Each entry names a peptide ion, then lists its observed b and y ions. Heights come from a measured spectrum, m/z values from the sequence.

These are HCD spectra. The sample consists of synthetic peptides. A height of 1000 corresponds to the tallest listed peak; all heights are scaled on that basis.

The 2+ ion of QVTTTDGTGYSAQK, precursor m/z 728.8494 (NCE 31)
- 147.113 = 181 "y1"
- 228.134 = 463 "b2"
- 275.171 = 145 "y2"
- 329.182 = 206 "b3"
- 346.208 = 107 "y3"
- 433.241 = 319 "y4"
- 596.304 = 70 "y5"
- 615.286 = 57 "y12^2+"
- 653.325 = 247 "y6"
- 754.373 = 143 "y7"
- 811.394 = 667 "y8"
- 926.421 = 617 "y9"
- 1027.469 = 598 "y10"
- 1128.517 = 424 "y11"
- 1229.564 = 1000 "y12"

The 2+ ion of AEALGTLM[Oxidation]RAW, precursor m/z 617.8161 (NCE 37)
- 201.087 = 1000 "b2"
- 205.097 = 40 "y1"
- 272.124 = 618 "b3"
- 276.134 = 20 "y2"
- 346.681 = 14 "y5^2+"
- 385.208 = 17 "b4"
- 397.205 = 14 "y6^2+"
- 432.235 = 72 "y3"
- 442.230 = 5 "b5"
- 480.253 = 5 "b9^2+"
- 482.258 = 8 "y8^2+"
- 579.271 = 99 "y4"
- 692.355 = 99 "y5"
- 793.403 = 87 "y6"
- 850.424 = 389 "y7"
- 959.498 = 11 "b9"
- 963.508 = 71 "y8"
- 1030.535 = 7 "b10"
- 1034.545 = 58 "y9"

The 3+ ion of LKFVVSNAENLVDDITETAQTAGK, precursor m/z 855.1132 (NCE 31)
- 147.113 = 133 "y1"
- 204.134 = 131 "y2"
- 242.186 = 85 "b2"
- 275.171 = 141 "y3"
- 376.219 = 168 "y4"
- 488.323 = 94 "b4"
- 504.278 = 137 "y5"
- 551.798 = 62 "b10^2+"
- 575.315 = 213 "y6"
- 587.392 = 146 "b5"
- 608.340 = 165 "b11^2+"
- 676.362 = 416 "y7"
- 772.901 = 135 "b14^2+"
- 805.405 = 360 "y8"
- 906.453 = 1000 "y9"
- 1019.537 = 160 "y10"
- 1102.589 = 198 "b10"
- 1134.564 = 214 "y11"
- 1215.673 = 185 "b11"
- 1249.591 = 476 "y12"
- 1348.659 = 128 "y13"
- 1544.796 = 102 "b14"

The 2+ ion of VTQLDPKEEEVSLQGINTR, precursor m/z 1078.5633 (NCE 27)
- 175.119 = 25 "y1"
- 276.167 = 27 "y2"
- 329.182 = 104 "b3"
- 390.210 = 89 "y3"
- 442.266 = 64 "b4"
- 557.293 = 283 "b5"
- 560.315 = 121 "y5"
- 688.374 = 78 "y6"
- 800.420 = 1000 "y14^2+"
- 857.934 = 58 "y15^2+"
- 888.490 = 170 "y8"
- 914.476 = 35 "y16^2+"
- 978.505 = 64 "y17^2+"
- 987.558 = 72 "y9"
- 1029.029 = 50 "y18^2+"
- 1040.526 = 98 "b9"
- 1116.601 = 68 "y10"
- 1169.568 = 33 "b10"
- 1245.643 = 88 "y11"
- 1268.637 = 63 "b11"
- 1374.686 = 130 "y12"
- 1599.834 = 498 "y14"
- 1714.861 = 80 "y15"
- 1827.945 = 37 "y16"

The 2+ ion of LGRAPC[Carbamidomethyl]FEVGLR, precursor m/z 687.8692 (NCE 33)
- 171.113 = 110 "b2"
- 175.119 = 625 "y1"
- 288.203 = 34 "y2"
- 327.214 = 504 "b3"
- 345.224 = 97 "y3"
- 398.251 = 161 "b4"
- 401.705 = 43 "b7^2+"
- 444.293 = 574 "y4"
- 466.226 = 83 "b8^2+"
- 489.247 = 230 "y8^2+"
- 524.766 = 30 "y9^2+"
- 544.271 = 93 "b10^2+"
- 602.816 = 81 "y10^2+"
- 631.327 = 81 "y11^2+"
- 655.334 = 90 "b6"
- 720.404 = 139 "y6"
- 802.403 = 65 "b7"
- 880.435 = 97 "y7"
- 931.445 = 581 "b8"
- 977.487 = 1000 "y8"
- 1030.514 = 178 "b9"
- 1048.524 = 469 "y9"
- 1087.535 = 213 "b10"
- 1200.619 = 229 "b11"

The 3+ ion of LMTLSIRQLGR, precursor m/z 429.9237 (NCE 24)
- 175.119 = 8 "y1"
- 232.140 = 2 "y2"
- 245.132 = 47 "b2"
- 315.196 = 2 "y5^2+"
- 345.224 = 2 "y3"
- 346.180 = 9 "b3"
- 371.738 = 6 "y6^2+"
- 415.254 = 52 "y7^2+"
- 471.796 = 77 "y8^2+"
- 473.283 = 3 "y4"
- 522.320 = 1000 "y9^2+"
- 587.840 = 365 "y10^2+"

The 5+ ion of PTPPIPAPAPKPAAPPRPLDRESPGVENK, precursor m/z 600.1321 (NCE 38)
- 147.113 = 266 "y1"
- 199.108 = 304 "b2"
- 261.156 = 264 "y2"
- 296.160 = 31 "b3"
- 390.198 = 43 "y3"
- 393.213 = 20 "b4"
- 506.297 = 89 "b5"
- 508.262 = 65 "y9^2+"
- 546.288 = 29 "y5"
- 564.301 = 63 "y15^3+"
- 587.980 = 26 "y16^3+"
- 611.659 = 49 "y17^3+"
- 643.341 = 97 "y6"
- 644.010 = 791 "y18^3+"
- 674.387 = 40 "b7"
- 686.708 = 57 "y19^3+"
- 702.406 = 21 "b15^2+"
- 719.059 = 159 "y20^3+"
- 730.373 = 45 "y7"
- 742.738 = 36 "y21^3+"
- 775.089 = 280 "y22^3+"
- 797.421 = 27 "y14^2+"
- 798.768 = 80 "y23^3+"
- 831.119 = 115 "y24^3+"
- 845.947 = 111 "y15^2+"
- 881.466 = 71 "y16^2+"
- 916.984 = 87 "y17^2+"
- 965.511 = 1000 "y18^2+"
- 1015.517 = 79 "y9"
- 1029.558 = 61 "y19^2+"
- 1078.085 = 200 "y20^2+"
- 1113.603 = 43 "y21^2+"
- 1162.130 = 90 "y22^2+"
- 1197.648 = 24 "y23^2+"
- 1246.174 = 32 "y24^2+"
- 1340.680 = 32 "y12"

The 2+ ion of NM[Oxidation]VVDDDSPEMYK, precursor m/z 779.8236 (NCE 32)
- 147.113 = 86 "y1"
- 262.086 = 1000 "b2"
- 310.176 = 116 "y2"
- 361.154 = 338 "b3"
- 441.217 = 109 "y3"
- 460.222 = 35 "b4"
- 570.259 = 21 "y4"
- 649.284 = 21 "y11^2+"
- 667.312 = 298 "y5"
- 754.344 = 197 "y6"
- 869.371 = 95 "y7"
- 892.335 = 8 "b8"
- 984.398 = 135 "y8"
- 1099.425 = 361 "y9"
- 1198.493 = 397 "y10"
- 1297.562 = 257 "y11"

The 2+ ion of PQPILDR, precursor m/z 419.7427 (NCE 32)
- 175.119 = 156 "y1"
- 226.119 = 308 "b2"
- 258.661 = 3 "y4^2+"
- 290.146 = 21 "y2"
- 307.187 = 50 "y5^2+"
- 323.171 = 2 "b3"
- 403.230 = 66 "y3"
- 436.255 = 3 "b4"
- 516.314 = 47 "y4"
- 613.367 = 1000 "y5"
- 741.425 = 35 "y6"

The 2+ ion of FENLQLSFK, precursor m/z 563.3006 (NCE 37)
- 147.113 = 462 "y1"
- 277.118 = 847 "b2"
- 294.181 = 500 "y2"
- 368.224 = 5 "y6^2+"
- 381.213 = 1000 "y3"
- 391.161 = 333 "b3"
- 494.297 = 664 "y4"
- 504.245 = 74 "b4"
- 622.356 = 295 "y5"
- 735.440 = 246 "y6"
- 849.483 = 532 "y7"
- 978.525 = 196 "y8"

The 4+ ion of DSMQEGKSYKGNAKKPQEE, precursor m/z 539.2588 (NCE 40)
- 148.060 = 938 "y1"
- 203.066 = 600 "b2"
- 277.103 = 99 "y2"
- 315.166 = 97 "y8^3+"
- 334.107 = 85 "b3"
- 405.162 = 72 "y3"
- 472.246 = 69 "y8^2+"
- 500.757 = 291 "y9^2+"
- 502.214 = 1000 "y4"
- 521.942 = 100 "y14^3+"
- 564.804 = 242 "y10^2+"
- 564.957 = 126 "y15^3+"
- 607.643 = 119 "y16^3+"
- 630.309 = 508 "y5"
- 646.336 = 174 "y11^2+"
- 651.323 = 275 "y17^3+"
- 689.852 = 467 "y12^2+"
- 758.404 = 175 "y6"
- 782.410 = 366 "y14^2+"
- 829.441 = 279 "y7"
- 846.931 = 239 "y15^2+"
- 1000.506 = 187 "y9"

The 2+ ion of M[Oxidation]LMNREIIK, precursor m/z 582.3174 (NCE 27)
- 147.113 = 1000 "y1"
- 260.197 = 396 "y2"
- 261.127 = 154 "b2"
- 396.181 = 194 "b6^2+"
- 452.258 = 64 "y7^2+"
- 452.723 = 244 "b7^2+"
- 772.468 = 121 "y6"
- 791.354 = 336 "b6"
- 903.508 = 286 "y7"
- 904.438 = 762 "b7"
- 1017.522 = 762 "b8"